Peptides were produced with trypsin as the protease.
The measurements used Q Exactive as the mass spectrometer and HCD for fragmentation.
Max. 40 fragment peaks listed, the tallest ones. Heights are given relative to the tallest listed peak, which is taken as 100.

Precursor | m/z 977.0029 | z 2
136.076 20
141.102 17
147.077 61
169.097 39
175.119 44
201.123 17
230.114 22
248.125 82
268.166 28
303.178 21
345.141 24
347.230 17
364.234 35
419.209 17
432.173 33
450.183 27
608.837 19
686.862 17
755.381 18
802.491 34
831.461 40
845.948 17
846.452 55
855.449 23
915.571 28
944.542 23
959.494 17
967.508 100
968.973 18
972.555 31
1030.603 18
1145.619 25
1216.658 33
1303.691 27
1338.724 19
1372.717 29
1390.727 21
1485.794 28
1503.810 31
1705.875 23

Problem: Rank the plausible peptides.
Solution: LLHPELVIDDASSLSDTQ
Match probability: 90%

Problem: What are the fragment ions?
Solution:
147.077: y1
248.125: y2
450.183: y4
364.234: b3
802.491: b7
915.571: b8
1030.603: b9
1145.619: b10
1216.658: b11
608.837: b11^2
1303.691: b12
1390.727: b13
1503.810: b14
1705.875: b16
230.114: y2-18
345.141: y3-18
432.173: y4-18
1372.717: b13-18
686.862: b13-18^2
1485.794: b14-18
201.123: int. SL

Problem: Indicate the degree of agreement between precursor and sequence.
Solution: Calculated m/z: 976.9942; error: +8.9 ppm.

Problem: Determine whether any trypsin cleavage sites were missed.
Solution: No missed cleavages.